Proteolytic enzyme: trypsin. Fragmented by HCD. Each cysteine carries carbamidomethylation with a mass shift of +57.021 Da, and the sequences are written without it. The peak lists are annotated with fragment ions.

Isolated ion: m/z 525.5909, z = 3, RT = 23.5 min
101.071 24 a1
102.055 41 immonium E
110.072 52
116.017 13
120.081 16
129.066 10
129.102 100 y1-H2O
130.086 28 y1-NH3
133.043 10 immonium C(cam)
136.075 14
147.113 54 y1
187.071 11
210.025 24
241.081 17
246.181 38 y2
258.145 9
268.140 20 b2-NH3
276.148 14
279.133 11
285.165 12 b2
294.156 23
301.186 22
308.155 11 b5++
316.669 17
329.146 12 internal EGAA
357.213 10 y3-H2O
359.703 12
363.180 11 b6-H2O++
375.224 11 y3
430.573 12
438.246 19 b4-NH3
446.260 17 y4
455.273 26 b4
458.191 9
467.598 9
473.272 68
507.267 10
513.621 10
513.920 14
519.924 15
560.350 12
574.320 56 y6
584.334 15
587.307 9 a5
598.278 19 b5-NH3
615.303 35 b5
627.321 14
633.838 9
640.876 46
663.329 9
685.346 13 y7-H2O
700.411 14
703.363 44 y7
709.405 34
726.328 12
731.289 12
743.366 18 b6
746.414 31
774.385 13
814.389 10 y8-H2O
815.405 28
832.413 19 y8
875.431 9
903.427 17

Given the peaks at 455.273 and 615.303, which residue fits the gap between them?
The residue mass of cysteine (C) with carbamidomethylation is 160.031, which matches the gap of 160.030.

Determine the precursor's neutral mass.
First m/z − 1.00728, then × 3: 1573.751 Da.

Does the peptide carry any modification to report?
No, none.

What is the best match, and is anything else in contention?
QRLGCQEEGAAEVK (confident)

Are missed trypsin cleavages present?
The sequence shows 1: after R2.

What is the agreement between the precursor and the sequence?
Referenced to the computed m/z of 525.5912, the error is -0.6 ppm.

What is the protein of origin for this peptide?
G protein-coupled receptor kinase 5 (GRK5, P34947), residues 430 to 443.

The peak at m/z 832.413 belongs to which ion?
The ion y8 gives the peak at m/z 832.413; it corresponds to the last 8 residues (EEGAAEVK), charge 1+.